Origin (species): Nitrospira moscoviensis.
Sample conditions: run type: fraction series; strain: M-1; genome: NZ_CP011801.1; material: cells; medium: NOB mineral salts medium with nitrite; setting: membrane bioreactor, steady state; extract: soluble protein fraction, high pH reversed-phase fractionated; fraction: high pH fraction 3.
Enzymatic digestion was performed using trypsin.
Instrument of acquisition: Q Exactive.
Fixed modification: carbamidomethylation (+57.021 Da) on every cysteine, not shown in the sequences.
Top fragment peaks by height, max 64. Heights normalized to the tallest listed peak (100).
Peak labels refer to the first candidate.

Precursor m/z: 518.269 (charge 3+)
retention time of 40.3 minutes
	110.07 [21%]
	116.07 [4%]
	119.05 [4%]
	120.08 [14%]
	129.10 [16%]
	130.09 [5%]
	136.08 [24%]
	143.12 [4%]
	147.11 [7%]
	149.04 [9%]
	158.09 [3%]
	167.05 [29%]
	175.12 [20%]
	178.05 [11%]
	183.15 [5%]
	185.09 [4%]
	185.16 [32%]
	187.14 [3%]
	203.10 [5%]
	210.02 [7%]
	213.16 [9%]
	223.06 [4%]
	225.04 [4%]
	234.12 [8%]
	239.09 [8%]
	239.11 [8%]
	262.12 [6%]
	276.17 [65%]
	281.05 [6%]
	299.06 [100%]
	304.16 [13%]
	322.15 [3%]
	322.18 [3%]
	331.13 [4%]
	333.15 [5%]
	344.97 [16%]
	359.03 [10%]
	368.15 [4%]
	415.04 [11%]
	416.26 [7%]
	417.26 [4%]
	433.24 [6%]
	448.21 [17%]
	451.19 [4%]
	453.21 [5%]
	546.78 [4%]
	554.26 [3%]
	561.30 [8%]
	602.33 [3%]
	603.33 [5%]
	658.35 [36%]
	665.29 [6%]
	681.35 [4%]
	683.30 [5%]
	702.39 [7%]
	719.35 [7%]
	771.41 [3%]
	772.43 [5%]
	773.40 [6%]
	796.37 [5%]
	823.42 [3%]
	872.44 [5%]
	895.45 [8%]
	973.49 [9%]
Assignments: 175.12 y1+ +R; 276.17 y2+ +T; 448.21 y4+ +GD; 561.30 y5+ +L; 658.35 y6+ +P; 872.44 y8+ +VD; 973.49 y9+ +T; 213.16 b2+ +VL; 681.35 b6+; 895.45 b8+ +VD; 158.09 y1-NH3+; 546.78 y10-H2O++; 185.16 a2+; 368.15 internal-ETH; 453.21 internal-HTVD; 110.07 imm(H)
Best hit: VLETHTVDPLGDTR, 0.99
Modifications: none; Chemical formula: C66H109N19O24; Source protein: Sigma-54 dependent DNA-binding response regulator (NITMOv2_0987, A0A0K2G992); Taxon: Nitrospira moscoviensis